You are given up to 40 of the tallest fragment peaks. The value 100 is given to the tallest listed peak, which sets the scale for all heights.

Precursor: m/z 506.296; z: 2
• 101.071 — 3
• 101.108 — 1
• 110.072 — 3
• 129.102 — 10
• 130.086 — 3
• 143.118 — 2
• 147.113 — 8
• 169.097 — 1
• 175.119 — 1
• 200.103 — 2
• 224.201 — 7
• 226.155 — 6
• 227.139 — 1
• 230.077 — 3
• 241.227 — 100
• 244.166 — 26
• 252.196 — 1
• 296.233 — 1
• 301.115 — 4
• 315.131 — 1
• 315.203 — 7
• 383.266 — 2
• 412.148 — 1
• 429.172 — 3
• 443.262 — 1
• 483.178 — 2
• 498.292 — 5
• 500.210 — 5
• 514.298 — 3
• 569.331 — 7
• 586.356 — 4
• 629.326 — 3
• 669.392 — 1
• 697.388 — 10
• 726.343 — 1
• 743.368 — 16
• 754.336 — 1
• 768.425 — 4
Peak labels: y2 at 244.166, b5 at 697.388, y1-H2O at 129.102, y1 at 147.113, b4 at 569.331, y3 at 315.203, y2-H2O at 226.155, b6 at 768.425, y1-NH3 at 130.086, imm Q at 101.071, a5 at 669.392, imm K at 101.108, y2-NH3 at 227.139, y4 at 443.262
ID: RRQQQAPK (good)
Mods: none
Elemental formula: C41H74N18O12
Monoisotopic mass: 1010.5734 Da
Share of listed intensity explained: 34%
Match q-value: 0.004
Protein match: Cyclin-dependent kinase-like 4 (CDKL4, Q5MAI5)
Protein positions: 306-313
Organism: Homo sapiens
Observed mass: 1010.577 Da

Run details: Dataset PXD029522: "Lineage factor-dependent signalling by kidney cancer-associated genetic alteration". Organism(s): Homo sapiens. Sample conditions: material: cells; health: clear cell renal cell carcinoma; treatment: rabbit IgG control pull-down. Protease for the digest: trypsin. Peptides were fragmented with HCD and the spectra were recorded on Q Exactive.